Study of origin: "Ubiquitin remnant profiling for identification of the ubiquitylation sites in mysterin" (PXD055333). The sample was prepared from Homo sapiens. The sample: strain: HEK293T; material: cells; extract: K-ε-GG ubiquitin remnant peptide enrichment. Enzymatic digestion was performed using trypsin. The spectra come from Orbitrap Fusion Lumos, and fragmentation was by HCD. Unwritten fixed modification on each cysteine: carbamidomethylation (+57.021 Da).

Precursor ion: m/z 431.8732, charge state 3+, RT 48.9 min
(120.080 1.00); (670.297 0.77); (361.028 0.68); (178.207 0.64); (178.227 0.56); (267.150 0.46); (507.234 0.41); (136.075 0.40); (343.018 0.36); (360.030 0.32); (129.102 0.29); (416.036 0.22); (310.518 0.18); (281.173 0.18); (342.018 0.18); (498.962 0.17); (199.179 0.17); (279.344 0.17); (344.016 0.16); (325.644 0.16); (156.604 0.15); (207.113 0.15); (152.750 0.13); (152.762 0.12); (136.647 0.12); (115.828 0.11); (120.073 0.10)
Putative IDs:
1. FFSK[GG]YSMNR - 90%
Formula: C58H84N16O16S; Calculated monoisotopic mass: 1292.5972 Da; Cleavages seen: 2 of 8; Source protein: Glutamine-dependent NAD(+) synthetase (NADSYN1, Q6IA69); Residues: 639-647; Species: Homo sapiens; Stretches of unproven order: F1-K4, S6-R9
Peak labels:
| m/z | ion |
|---|---|
| 507.234 | y4 |
| 670.297 | y5 |
| 267.150 | a2 |
| 120.080 | immonium F |
| 136.075 | immonium Y |